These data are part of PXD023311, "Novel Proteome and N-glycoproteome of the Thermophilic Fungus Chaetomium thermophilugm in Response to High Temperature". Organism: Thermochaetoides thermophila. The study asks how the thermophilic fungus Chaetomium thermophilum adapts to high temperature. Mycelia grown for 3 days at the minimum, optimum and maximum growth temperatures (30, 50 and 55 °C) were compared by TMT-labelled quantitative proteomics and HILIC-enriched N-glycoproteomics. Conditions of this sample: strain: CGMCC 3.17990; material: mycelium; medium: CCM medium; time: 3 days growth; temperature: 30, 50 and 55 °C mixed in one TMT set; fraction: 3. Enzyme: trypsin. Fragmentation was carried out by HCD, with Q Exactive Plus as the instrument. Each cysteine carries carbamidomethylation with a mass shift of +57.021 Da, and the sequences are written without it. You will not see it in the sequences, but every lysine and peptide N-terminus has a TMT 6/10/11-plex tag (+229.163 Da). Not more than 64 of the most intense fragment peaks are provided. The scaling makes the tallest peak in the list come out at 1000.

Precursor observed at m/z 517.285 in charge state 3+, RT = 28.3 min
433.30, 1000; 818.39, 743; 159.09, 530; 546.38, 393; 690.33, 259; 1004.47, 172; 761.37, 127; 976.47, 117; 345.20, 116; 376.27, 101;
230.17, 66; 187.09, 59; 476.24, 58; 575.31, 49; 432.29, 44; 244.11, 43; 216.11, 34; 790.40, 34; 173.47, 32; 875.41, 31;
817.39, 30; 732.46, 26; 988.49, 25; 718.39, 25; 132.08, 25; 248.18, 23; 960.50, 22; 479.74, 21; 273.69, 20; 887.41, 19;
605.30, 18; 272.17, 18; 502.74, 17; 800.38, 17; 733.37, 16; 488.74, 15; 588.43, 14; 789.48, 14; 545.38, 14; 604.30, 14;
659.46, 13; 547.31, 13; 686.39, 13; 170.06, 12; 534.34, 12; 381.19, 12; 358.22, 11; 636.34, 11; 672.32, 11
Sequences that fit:
#1 N[Deamidated]MVDAGWLGK (prob. 99%)
Mods: deamidation on N1 | Explained intensity: 88% | Cleavages seen: 9 of 9
Interpreted peaks: imm(W) at 159.09, internal GW-28 at 216.11, intact tag at 230.17, internal GW at 244.11, y3^2+ at 273.69, b1 at 345.20, y4-17^2+ at 358.22, y1 at 376.27, y2 at 433.30, b2 at 476.24, y3 at 546.38, a3 at 547.31, b3 at 575.31, b4-18 at 672.32, b4 at 690.33, y4 at 732.46, a5 at 733.37, b5 at 761.37, y5 at 789.48, a6 at 790.40, b6-18 at 800.38, b6 at 818.39, a7 at 976.47, b7 at 1004.47